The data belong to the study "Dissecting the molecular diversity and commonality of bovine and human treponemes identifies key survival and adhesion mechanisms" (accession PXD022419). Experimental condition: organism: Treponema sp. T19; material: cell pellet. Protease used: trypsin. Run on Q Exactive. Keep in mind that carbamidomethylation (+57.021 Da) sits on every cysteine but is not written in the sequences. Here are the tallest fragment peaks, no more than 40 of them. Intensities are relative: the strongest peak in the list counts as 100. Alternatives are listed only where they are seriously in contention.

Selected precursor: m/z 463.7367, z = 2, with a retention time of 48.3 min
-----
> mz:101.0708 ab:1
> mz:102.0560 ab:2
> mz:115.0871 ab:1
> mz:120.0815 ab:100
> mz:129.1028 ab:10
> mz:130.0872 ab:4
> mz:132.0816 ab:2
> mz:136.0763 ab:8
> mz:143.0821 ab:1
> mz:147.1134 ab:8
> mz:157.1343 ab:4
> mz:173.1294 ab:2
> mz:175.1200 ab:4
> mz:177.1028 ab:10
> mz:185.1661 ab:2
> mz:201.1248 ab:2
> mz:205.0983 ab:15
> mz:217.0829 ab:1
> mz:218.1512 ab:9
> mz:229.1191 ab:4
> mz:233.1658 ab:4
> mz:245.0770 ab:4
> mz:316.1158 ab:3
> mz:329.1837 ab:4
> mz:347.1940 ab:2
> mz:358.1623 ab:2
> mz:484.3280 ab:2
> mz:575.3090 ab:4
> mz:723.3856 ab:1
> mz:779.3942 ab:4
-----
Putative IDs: {"FGFIDEAK": "firm"}
PTMs: none | Formula: C44H63N9O13 | Theoretical neutral mass: 925.4545 Da | Matched intensity: 85% | Cleavages seen: 6 of 7 | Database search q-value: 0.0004 | From protein: Alcohol dehydrogenase iron-type/glycerol dehydrogenase GldA domain-containing protein (HMPREF9195_01532, A0AA87TG55) | Order not shown by the fragments: I4-D5
Marked peaks:
-----
> mz:101.0708 ab:1 <?>
> mz:102.0560 ab:2 <imm E>
> mz:115.0871 ab:1 <?>
> mz:120.0815 ab:100 <imm F>
> mz:129.1028 ab:10 <y1-H2O>
> mz:130.0872 ab:4 <y1-NH3>
> mz:132.0816 ab:2 <?>
> mz:136.0763 ab:8 <?>
> mz:143.0821 ab:1 <?>
> mz:147.1134 ab:8 <y1>
> mz:157.1343 ab:4 <?>
> mz:173.1294 ab:2 <?>
> mz:175.1200 ab:4 <?>
> mz:177.1028 ab:10 <a2>
> mz:185.1661 ab:2 <?>
> mz:201.1248 ab:2 <y2-NH3>
> mz:205.0983 ab:15 <b2>
> mz:217.0829 ab:1 <internal DE-CO>
> mz:218.1512 ab:9 <y2>
> mz:229.1191 ab:4 <internal ID>
> mz:233.1658 ab:4 <?>
> mz:245.0770 ab:4 <internal DE>
> mz:316.1158 ab:3 <internal DEA>
> mz:329.1837 ab:4 <y3-H2O>
> mz:347.1940 ab:2 <y3>
> mz:358.1623 ab:2 <internal IDE>
> mz:484.3280 ab:2 <?>
> mz:575.3090 ab:4 <y5>
> mz:723.3856 ab:1 <?>
> mz:779.3942 ab:4 <y7>
-----